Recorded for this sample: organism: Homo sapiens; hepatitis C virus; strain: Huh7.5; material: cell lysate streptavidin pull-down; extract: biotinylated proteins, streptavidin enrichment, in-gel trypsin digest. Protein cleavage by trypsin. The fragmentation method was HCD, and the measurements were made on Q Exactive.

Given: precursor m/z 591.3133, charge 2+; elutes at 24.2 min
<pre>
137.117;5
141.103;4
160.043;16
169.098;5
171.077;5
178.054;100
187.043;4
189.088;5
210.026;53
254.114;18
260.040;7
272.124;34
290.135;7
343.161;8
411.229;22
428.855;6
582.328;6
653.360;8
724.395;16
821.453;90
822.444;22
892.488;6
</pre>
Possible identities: {"TSTAPAASPNVR[Label:13C(6)15N(4)]": "very strong, 99%"}
PTMs: a heavy SILAC label on R12 | Chemical formula: C42[13C]6H82N12[15N]4O18 | Error: +3.8 ppm | Explained intensity: 48% | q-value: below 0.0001 | Neutral mass: 1180.612 Da | Residues whose order the peaks leave open: T1-S2, S8-R12
What each peak is: y5 582.33 | y6 653.36 | y7 724.40 | y8 821.45 | y8(2+) 411.23 | y9 892.49 | b2 189.09 | b3 290.14 | b2-H2O 171.08 | b3-H2O 272.12 | b4-H2O 343.16 | internal AP-CO 141.10 | internal AP 169.10